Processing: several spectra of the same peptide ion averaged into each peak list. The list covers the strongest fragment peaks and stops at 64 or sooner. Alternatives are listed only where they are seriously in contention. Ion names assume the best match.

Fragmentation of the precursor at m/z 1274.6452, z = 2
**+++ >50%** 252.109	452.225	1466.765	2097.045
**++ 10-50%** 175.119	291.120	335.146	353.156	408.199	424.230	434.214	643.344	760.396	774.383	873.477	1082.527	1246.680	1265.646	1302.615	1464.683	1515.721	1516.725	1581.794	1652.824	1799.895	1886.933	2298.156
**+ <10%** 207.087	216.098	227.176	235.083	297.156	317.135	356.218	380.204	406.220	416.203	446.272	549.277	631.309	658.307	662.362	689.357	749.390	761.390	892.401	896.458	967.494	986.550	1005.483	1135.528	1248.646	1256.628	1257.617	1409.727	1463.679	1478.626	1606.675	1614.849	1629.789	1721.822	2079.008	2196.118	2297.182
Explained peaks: 175.119 y1+; 446.272 y4+; 689.357 y6+; 760.396 y7+; 873.477 y8+; 1246.680 y11+; 1409.727 y12+; 1466.765 y13+; 1581.794 y14+; 1652.824 y15+; 1799.895 y16+; 1886.933 y17+; 2097.045 y19+; 2196.118 y20+; 2297.182 y21+; 252.109 b2+; 353.156 b3+; 452.225 b4+; 549.277 b5+; 662.362 b6+; 749.390 b7+; 896.458 b8+; 967.494 b9+; 1082.527 b10+; 1302.615 b12+; 235.083 b2-NH3+; 335.146 b3-H2O+; 434.214 b4-H2O+; 424.230 a4+; 1265.646 precursor-H2O++; 216.098 internal NT; 227.176 internal LL; 631.309 internal PLSFAD; 761.390 y7+ isotope; 2298.156 y21+ isotope
Peptide call: HNTVPLSFADGYPYLLANEASLR
Posterior probability: 99%
PTMs: none
Formula: C116H174N30O35
Matched intensity: 71%
Cleavages seen: 16 of 22
Protein: Uncharacterized protein YcbX (ycbX, P75863)
Organism: Escherichia coli

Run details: The biological material was derived from Escherichia coli. Acquired with HCD fragmentation.